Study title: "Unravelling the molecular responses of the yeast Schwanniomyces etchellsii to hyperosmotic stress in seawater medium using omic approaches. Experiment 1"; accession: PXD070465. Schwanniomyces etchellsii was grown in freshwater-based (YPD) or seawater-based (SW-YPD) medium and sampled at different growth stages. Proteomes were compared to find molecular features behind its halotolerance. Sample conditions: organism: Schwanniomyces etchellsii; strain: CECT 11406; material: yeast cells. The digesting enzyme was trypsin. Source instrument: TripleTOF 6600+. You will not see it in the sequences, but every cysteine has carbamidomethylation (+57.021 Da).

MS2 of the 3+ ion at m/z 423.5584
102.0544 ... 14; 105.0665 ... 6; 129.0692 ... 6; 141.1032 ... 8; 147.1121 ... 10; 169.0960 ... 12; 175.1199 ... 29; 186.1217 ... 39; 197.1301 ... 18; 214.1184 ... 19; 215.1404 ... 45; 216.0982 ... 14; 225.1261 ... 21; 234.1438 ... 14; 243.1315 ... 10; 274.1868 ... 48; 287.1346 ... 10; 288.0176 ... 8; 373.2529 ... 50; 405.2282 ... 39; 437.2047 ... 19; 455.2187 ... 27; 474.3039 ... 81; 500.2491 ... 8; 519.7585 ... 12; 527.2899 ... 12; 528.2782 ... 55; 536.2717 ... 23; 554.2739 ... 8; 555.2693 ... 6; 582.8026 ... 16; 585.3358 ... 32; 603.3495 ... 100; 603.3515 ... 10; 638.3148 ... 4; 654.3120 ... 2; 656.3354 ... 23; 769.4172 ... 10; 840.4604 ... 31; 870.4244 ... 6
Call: NVSQAIEGHVSK (confidence 99%)
PTMs: none | Explained intensity: 29% | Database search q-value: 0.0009 | Measured neutral mass: 1267.653 Da | Order taken from the database: N1-V2, S3-Q4, G8-V10
Interpreted peaks:
m/z 147.1121: y(1)
m/z 234.1438: y(2)
m/z 527.2899: y(5)
m/z 656.3354: y(6)
m/z 769.4172: y(7)
m/z 840.4604: y(8)
m/z 528.2782: y(10)++
m/z 214.1184: b(2)
m/z 500.2491: b(5)
m/z 638.3148: y(6)-H2O
m/z 519.7585: y(10)-NH3++
m/z 186.1217: a(2)
m/z 287.1346: int(SQA)
m/z 102.0544: immonium E